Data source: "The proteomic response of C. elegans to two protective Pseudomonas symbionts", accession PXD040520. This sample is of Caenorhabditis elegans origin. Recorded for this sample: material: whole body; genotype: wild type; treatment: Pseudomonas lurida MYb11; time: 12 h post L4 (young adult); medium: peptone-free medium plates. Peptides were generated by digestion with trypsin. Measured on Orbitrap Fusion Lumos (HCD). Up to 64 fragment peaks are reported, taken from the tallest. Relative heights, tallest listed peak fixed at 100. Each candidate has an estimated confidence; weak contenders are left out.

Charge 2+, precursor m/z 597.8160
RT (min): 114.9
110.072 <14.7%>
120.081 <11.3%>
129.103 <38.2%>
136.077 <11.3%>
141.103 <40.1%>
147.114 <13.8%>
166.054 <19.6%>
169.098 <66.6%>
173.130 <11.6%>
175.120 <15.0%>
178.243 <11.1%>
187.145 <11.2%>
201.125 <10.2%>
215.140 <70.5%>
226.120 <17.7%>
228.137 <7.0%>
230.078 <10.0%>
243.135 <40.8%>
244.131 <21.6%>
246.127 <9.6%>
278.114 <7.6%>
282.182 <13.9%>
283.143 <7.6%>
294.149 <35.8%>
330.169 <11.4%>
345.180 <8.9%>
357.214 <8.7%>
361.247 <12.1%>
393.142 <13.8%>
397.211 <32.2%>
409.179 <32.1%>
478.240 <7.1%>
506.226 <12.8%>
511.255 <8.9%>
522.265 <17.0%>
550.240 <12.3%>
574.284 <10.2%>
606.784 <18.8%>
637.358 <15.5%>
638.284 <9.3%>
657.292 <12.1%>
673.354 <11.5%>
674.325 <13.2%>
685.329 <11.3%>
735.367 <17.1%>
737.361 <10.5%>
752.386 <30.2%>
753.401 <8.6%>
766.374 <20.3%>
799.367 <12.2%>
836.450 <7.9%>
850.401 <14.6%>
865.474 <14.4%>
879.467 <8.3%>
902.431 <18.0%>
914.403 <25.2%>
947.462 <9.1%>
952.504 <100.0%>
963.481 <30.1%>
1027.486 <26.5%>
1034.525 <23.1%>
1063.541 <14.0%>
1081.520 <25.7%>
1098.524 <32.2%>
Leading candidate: LESLDFETLK (prob. 0.99)
Chemical formula: C54H87N11O19; Calculated monoisotopic mass: 1193.6180 Da; Mass error: -0.4 ppm; Share of listed intensity explained: 31%; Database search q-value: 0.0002; From protein: Fibronectin type-III domain-containing protein (let-805, Q9UB28); Organism: Caenorhabditis elegans; Order not shown by the fragments: L1-E2, F6-E7, T8-L9
Fragment assignments: y8 = 952.504, a2 = 215.140, b2 = 243.135, y1-H2O = 129.103, y6 = 752.386, y6-NH3 = 735.367, y5 = 637.358, y7 = 865.474, y9-H2O = 1063.541, y1 = 147.114, y3 = 361.247, b3 = 330.169, immonium F = 120.081